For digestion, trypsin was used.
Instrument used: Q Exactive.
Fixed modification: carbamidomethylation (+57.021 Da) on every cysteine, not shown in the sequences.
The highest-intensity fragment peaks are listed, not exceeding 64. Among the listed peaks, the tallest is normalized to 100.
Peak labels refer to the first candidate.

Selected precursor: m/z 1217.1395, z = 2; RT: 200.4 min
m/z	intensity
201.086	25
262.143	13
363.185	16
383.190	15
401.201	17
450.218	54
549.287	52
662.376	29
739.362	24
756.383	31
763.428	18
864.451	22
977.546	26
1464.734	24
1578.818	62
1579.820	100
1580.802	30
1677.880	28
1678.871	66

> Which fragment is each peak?
b2: 201.09
y2: 262.14
y3: 363.19
b4-H2O: 383.19
b4: 401.20
y4: 450.22
y5: 549.29
y6: 662.38
b8-NH3: 739.36
b8: 756.38
y7: 763.43
y8: 864.45
y9: 977.55
y15: 1578.82
y15 M+1: 1579.82
y16: 1677.88

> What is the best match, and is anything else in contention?
1) AEVTAGNLVNSGETLLTTLVSTDK, 0.99